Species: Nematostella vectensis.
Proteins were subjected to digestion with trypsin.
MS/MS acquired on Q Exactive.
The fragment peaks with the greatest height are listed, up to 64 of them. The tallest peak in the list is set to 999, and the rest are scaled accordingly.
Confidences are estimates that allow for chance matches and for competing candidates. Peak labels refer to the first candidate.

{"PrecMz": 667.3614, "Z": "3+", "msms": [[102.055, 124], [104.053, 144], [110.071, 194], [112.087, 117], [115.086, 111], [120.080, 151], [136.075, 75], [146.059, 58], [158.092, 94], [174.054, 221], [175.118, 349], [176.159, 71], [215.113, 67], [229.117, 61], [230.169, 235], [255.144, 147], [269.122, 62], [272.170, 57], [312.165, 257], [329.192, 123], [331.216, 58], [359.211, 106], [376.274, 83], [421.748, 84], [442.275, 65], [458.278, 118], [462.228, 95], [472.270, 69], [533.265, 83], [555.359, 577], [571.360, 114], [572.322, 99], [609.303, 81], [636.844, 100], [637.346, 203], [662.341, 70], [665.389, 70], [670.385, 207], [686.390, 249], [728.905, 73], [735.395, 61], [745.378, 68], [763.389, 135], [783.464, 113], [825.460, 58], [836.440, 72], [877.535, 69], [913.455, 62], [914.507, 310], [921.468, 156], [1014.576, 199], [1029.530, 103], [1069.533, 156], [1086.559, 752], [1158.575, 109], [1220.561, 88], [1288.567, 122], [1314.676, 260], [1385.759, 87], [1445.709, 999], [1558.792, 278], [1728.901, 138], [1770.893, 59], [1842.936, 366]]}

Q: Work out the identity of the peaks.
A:
- immonium E, 102.06
- immonium M, 104.05
- immonium R-NH3, 112.09
- y1-NH3, 158.09
- y1, 175.12
- internal LD, 229.12
- whole tag, 230.17
- y2-NH3, 255.14
- y2, 272.17
- y3-NH3, 312.17
- y3, 329.19
- a1, 331.22
- b1, 359.21
- b5++, 421.75
- y4, 442.28
- b2, 458.28
- y5, 555.36
- b3, 571.36
- b8++, 609.30
- y6, 670.39
- b4, 686.39
- y13-NH3++, 763.39
- y7, 783.46
- b5-NH3, 825.46
- b12++, 836.44
- y8, 914.51
- y9, 1029.53
- b7-NH3, 1069.53
- b7, 1086.56
- y10, 1158.58
- y11, 1314.68
- b10, 1445.71
- b11, 1558.79
- b13, 1728.90

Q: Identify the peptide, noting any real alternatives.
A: (tmt)-EVLDREDMIDLLGPR
Confidence: 0.99
Alternative assignments: none close

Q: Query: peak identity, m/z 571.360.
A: The signal at m/z 571.360 corresponds to b3, namely the first 3 residues (EVL), charge 1+.

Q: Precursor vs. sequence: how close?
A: Referenced to the computed m/z of 667.3610, the error is +0.6 ppm.

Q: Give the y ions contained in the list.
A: y1, y2, y3, y4, y5, y6, y7, y8, y9, y10 and y11.

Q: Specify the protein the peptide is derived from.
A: AAA+ ATPase domain-containing protein (NEMVEDRAFT_v1g107005, A7S706), residues 571 to 585.